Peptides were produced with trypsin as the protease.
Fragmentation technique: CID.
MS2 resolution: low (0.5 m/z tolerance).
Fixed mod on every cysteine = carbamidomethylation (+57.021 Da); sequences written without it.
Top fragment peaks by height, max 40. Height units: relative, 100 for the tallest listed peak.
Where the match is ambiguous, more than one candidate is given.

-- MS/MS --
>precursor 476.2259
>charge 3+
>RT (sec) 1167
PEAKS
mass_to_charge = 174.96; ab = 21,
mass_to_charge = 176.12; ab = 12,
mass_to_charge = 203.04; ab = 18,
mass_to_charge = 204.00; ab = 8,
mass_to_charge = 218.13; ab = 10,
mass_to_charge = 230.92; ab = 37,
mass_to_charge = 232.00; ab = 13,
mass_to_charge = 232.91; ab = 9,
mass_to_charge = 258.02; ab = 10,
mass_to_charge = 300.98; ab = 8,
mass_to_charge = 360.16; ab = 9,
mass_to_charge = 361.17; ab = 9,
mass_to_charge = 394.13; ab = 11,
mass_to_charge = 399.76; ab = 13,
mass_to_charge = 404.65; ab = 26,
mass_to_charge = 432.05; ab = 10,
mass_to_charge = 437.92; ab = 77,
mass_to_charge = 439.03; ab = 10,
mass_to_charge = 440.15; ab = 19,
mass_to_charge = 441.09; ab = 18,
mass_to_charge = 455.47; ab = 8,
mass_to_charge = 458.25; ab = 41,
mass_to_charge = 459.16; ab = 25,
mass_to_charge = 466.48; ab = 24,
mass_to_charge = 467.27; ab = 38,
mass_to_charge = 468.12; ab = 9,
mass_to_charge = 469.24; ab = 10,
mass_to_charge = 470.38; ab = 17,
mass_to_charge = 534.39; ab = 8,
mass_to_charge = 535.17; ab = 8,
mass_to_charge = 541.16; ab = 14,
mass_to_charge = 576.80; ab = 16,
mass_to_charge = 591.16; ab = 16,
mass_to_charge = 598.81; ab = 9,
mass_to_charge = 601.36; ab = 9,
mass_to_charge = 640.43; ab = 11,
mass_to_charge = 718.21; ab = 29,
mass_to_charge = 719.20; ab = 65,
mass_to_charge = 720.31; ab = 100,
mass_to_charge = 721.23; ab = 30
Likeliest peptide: DDKEMPAVHEQK
Confidence: very high
Mods: none
Chemical formula: C59H95N17O22S
Calculated monoisotopic mass: 1425.6558 Da
Precursor mass error: +0.0 ppm
Matched intensity: 26%
Measured neutral mass: 1425.656 Da
Residues whose order the peaks leave open: K3-M5, P6-A7, H9-E10, Q11-K12
Fragment assignments:
541.16  y4
640.43  y5
404.65  y7²⁺
598.81  y10²⁺
399.76  y10³⁺
437.92  y11³⁺
230.92  b2
394.13  b7²⁺
576.80  b10²⁺